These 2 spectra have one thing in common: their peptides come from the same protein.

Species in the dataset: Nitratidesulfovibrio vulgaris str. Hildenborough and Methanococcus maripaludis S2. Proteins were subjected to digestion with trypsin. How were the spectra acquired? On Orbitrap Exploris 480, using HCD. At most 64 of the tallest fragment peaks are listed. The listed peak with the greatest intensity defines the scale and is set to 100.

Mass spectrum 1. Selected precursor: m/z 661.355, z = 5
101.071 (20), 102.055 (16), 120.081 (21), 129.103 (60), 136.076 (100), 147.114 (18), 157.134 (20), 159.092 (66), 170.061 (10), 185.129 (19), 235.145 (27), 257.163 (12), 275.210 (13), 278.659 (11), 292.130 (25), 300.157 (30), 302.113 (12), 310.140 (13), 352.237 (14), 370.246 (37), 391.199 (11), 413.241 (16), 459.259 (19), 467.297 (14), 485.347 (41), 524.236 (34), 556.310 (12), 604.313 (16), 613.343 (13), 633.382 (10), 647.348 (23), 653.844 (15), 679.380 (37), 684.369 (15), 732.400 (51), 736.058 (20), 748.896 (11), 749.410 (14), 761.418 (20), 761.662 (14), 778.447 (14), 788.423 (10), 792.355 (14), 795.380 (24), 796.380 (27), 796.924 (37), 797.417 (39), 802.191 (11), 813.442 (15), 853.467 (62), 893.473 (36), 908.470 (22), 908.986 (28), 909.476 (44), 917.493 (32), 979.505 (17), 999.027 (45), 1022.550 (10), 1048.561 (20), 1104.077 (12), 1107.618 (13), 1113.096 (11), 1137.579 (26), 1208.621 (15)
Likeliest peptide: AGKLPPDVDWQVYQLEGIWKDDTYPIKK
ID confidence: almost certain, 99%
Also possible: none found
Peak assignments: 136.076: Y immonium, 159.092: W immonium, 853.467: y14(2+), 129.103: y1-H2O, 732.400: y12(2+), 999.027: y16(2+), 485.347: y4, 679.380: b7, 370.246: b4, 796.924: y13(2+), 893.473: b9, 524.236: PPDVD internal, 917.493: y15(2+), 300.157: LEG internal, 908.986: y15-NH3(2+), 292.130: YQ internal, 647.348: y10(2+), 120.081: b3-H2O(2+), 761.418: b8-NH3, 1048.561: y17(2+), 101.071: a2, 147.114: y1, 979.505: y8, 102.055: E immonium, 413.241: LEGI internal, 604.313: b11(2+), 653.844: b12(2+), 467.297: b5, 778.447: b8, 352.237: b4-H2O, 310.140: PPD internal, 275.210: y2, 1107.618: y9, 257.163: b3, 1104.077: y18-NH3(2+), 302.113: DW internal, 391.199: QVY internal

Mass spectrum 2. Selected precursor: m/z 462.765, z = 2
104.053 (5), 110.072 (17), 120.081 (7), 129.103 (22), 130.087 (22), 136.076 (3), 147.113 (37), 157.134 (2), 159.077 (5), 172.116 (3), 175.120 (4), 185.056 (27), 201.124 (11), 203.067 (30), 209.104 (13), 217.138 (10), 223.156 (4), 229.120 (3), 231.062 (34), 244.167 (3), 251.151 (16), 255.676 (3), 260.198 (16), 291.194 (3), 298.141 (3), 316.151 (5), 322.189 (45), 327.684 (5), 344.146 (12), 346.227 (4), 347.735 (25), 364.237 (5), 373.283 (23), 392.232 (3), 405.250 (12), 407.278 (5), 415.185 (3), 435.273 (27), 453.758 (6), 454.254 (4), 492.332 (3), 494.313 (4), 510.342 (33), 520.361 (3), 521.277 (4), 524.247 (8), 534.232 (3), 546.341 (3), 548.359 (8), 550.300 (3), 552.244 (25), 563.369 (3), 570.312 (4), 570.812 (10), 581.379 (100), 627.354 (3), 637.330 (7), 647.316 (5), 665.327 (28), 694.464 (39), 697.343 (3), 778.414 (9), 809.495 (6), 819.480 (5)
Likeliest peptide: DDIAHLLK
ID confidence: almost certain, 99%
Also possible: none found
Peak assignments: 581.379: y5, 322.189: IAH internal, 694.464: y6, 147.113: y1, 231.062: b2, 510.342: y4, 203.067: a2, 665.327: b6, 435.273: IAHL internal, 347.735: y6(2+), 552.244: b5, 373.283: y3, 129.103: y1-H2O, 130.087: y1-NH3, 110.072: H immonium, 260.198: y2, 251.151: HL internal, 209.104: AH internal, 344.146: b3, 405.250: y7(2+), 201.124: DI-CO internal, 778.414: b7, 524.247: a5, 637.330: a6, 453.758: parent-H2O(2+), 809.495: y7, 647.316: b6-H2O, 316.151: a3, 364.237: HLL internal, 454.254: parent-NH3(2+), 223.156: HL-CO internal, 255.676: y4(2+), 291.194: y5(2+), 415.185: b4, 534.232: b5-H2O, 492.332: y4-H2O, 229.120: DI internal

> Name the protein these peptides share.
Lipoprotein, putative (DVU_2496, Q728V6, Nitratidesulfovibrio vulgaris).

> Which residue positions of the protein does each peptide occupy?
DDIAHLLK (97-104), AGKLPPDVDWQVYQLEGIWKDDTYPIKK (105-132).

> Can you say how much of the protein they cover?
36 of 150 residues covered (24%).